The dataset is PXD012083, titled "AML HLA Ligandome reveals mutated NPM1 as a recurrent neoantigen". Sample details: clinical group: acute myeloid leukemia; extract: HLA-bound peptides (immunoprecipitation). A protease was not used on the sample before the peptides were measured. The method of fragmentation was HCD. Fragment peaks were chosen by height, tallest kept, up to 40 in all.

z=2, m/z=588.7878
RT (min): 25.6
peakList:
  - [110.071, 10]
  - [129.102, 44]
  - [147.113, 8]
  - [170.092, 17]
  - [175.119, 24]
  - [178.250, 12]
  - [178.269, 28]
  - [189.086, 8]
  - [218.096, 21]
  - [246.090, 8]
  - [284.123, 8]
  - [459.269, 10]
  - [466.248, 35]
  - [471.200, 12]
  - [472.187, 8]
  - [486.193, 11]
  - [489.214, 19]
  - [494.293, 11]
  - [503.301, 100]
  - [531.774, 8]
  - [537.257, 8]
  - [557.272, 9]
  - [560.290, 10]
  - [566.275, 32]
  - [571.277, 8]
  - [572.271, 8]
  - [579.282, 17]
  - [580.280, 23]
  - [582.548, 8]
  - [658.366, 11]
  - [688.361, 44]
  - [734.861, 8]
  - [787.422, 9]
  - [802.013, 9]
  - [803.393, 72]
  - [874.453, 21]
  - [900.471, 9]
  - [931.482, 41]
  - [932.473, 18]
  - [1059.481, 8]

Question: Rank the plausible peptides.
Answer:
- NMKDVPSTER	almost certain, 99%

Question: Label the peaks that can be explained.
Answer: y1 (175.119), int(ST) (189.086), a2 (218.096), b2 (246.090), y8++ (466.248), b4-H2O (471.200), b4-NH3 (472.187), b4 (489.214), y9++ (531.774), y5-H2O (571.277), y5-NH3 (572.271), prec-NH3++ (580.280), y6 (688.361), y7 (803.393), y8 (931.482)

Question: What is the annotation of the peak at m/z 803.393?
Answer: The peak at m/z 803.393 is assigned to y7, which represents the last 7 residues (DVPSTER), charge 1+.

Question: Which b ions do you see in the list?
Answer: b2 and b4.

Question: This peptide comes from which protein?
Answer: Nucleolar transcription factor 1 (UBTF, P17480), residues 315 to 324.

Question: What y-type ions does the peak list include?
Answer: y1, y6, y7, y8 and y9.